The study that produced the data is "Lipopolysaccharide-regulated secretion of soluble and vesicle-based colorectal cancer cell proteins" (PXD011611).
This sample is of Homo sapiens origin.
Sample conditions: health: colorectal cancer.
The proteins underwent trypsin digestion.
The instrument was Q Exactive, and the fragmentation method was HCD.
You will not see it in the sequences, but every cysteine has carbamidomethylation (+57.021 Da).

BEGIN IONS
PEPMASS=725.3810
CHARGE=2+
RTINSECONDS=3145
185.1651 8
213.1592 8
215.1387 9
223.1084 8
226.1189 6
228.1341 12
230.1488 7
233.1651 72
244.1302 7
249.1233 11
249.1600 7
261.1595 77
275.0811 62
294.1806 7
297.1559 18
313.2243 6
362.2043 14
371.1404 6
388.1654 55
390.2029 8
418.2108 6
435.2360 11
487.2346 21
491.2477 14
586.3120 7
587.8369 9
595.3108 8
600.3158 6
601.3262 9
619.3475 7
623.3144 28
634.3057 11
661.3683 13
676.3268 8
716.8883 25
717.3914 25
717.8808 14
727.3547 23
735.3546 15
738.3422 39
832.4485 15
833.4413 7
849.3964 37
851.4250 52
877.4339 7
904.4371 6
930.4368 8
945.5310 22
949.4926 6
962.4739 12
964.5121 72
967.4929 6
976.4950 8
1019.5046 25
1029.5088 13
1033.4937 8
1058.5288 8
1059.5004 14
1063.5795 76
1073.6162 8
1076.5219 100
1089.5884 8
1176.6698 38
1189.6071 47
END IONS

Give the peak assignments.
y10	1076.5219
b2	261.1595
a2	233.1651
y11	1189.6071
y7	849.3964
y9	1019.5046
y6	735.3546
y4	491.2477
y10-NH3	1059.5004
y8	962.4739
int. IGG	228.1341
y5	634.3057
y3	390.2029
y11^2	595.3108

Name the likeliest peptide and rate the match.
1. LFIGGLNTE[Methyl]TNEK (confidence 90%)